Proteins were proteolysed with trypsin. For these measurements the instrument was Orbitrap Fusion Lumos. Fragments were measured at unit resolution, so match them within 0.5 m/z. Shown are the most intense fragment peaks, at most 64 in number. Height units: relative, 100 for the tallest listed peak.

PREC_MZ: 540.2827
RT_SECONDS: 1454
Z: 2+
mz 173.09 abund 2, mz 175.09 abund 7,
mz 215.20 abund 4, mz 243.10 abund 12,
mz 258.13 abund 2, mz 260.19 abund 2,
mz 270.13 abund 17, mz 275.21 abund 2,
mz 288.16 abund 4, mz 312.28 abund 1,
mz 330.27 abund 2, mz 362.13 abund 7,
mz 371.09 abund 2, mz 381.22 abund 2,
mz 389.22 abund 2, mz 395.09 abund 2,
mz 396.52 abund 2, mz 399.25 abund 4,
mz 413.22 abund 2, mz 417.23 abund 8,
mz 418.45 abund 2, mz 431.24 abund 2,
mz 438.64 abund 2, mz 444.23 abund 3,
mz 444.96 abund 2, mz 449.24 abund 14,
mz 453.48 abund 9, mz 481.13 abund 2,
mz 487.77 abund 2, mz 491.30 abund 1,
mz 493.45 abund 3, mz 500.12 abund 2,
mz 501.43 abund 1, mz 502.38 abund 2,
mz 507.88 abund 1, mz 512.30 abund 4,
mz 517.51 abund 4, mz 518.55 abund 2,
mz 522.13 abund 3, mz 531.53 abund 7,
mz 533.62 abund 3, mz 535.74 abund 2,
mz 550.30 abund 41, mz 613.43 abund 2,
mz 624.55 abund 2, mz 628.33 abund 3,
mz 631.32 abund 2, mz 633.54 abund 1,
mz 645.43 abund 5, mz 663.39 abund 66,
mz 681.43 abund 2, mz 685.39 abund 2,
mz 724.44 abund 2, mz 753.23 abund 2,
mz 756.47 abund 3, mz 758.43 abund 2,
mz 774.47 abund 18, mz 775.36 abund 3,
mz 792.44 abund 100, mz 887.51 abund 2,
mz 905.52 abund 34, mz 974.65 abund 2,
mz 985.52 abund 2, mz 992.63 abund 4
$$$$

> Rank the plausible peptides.
SSIELTSSQK
Estimated confidence: confident, 99%

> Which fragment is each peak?
792.44 → y7+
663.39 → y6+
550.30 → y5+
905.52 → y8+
774.47 → y7-H2O+
270.13 → b3-H2O+
449.24 → y4+
453.48 → y8++
417.23 → b4+
175.09 → b2+
362.13 → y3+
645.43 → y6-H2O+
992.63 → y9+
399.25 → b4-H2O+
512.30 → b5-H2O+
288.16 → b3+
887.51 → y8-H2O+
431.24 → y4-H2O+
258.13 → y2-NH3+
502.38 → a5+
613.43 → b6-H2O+
275.21 → y2+
631.32 → b6+

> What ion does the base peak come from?
m/z 792.44 is due to y7+, that is, the last 7 residues (ELTSSQK), charge 1+.

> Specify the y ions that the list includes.
y2, y3, y4, y5, y6, y7, y8 and y9.

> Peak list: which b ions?
b2, b3, b4 and b6.